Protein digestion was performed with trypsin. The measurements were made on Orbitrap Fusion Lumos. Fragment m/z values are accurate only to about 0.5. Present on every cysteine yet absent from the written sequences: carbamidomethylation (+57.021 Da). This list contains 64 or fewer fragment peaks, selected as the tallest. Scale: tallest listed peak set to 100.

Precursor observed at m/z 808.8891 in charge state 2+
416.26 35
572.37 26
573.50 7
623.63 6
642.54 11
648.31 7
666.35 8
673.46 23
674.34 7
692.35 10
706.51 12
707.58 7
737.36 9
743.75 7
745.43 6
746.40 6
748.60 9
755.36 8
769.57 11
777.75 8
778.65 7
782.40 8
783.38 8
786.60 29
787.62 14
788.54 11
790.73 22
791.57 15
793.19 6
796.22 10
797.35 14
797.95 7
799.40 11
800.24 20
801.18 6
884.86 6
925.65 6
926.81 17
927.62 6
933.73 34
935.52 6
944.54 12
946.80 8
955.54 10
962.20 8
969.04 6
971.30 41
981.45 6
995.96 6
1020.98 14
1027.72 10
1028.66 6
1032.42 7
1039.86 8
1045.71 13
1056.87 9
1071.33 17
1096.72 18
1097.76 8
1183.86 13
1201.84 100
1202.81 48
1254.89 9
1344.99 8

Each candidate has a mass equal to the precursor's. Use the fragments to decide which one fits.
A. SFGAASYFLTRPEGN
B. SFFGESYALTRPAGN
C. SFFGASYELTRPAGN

Candidate A, SFGAASYFLTRPEGN. Matching b and y ions: 11 for A, 2 for B and 1 for C.

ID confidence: 99%
Fragment annotation: 416.26 -> y4; 572.37 -> y5; 573.50 -> y5 isotope; 666.35 -> b7-H2O; 673.46 -> y6; 674.34 -> y6 isotope; 769.57 -> y7-NH3; 786.60 -> y7; 787.62 -> y7 isotope; 800.24 -> precursor-H2O^2+; 933.73 -> y8; 944.54 -> b9; 1027.72 -> b10-H2O; 1028.66 -> b10-H2O isotope; 1045.71 -> b10; 1096.72 -> y9; 1097.76 -> y9 isotope; 1183.86 -> y10 or b11-H2O; 1201.84 -> b11; 1202.81 -> b11 isotope; 1254.89 -> y11